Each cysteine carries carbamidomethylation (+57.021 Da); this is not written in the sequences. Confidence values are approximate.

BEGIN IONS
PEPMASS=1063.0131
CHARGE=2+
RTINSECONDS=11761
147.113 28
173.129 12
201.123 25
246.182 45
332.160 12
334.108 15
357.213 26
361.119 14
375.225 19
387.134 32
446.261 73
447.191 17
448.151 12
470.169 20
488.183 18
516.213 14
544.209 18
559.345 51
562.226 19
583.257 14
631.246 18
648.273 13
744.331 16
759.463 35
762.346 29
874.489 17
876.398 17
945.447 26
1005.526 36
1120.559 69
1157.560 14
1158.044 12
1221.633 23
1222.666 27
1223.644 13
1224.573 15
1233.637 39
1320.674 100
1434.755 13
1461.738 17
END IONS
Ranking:
  LSMDNSR[Deamidated]SLDMDSIIAEVK [high, 99%]
PTMs: citrullination on R7
Calculated mass: 2124.0079 Da
Error: +1.8 ppm
Backbone bonds with an ion: 14 of 18
Protein: Keratin, type II cytoskeletal 8 (KRT8, P05787)
Organism: Homo sapiens
Observed mass: 2124.012 Da
Matched peaks:
- 147.113: y_1
- 173.129: a_2
- 201.123: b_2
- 246.182: y_2
- 332.160: b_3
- 334.108: internal SMD
- 357.213: y_3-H2O
- 361.119: internal MDN
- 375.225: y_3
- 446.261: y_4
- 447.191: b_4
- 448.151: internal SMDN
- 544.209: b_5-NH3
- 559.345: y_5
- 759.463: y_7
- 874.489: y_8
- 1005.526: y_9
- 1120.559: y_10
- 1233.637: y_11
- 1320.674: y_12

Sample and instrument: Organism: Homo sapiens. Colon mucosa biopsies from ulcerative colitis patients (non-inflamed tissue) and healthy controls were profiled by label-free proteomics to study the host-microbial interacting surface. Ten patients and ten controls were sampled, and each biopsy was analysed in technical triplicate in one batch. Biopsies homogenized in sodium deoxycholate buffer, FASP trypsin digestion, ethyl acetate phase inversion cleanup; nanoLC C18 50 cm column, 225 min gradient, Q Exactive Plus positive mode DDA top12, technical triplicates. Sample conditions: material: colon mucosa biopsy (sigmoid); clinical group: healthy control; method: nanoLC C18, Q Exactive Plus, positive DDA, label-free. Tandem mass spectra were obtained by HCD.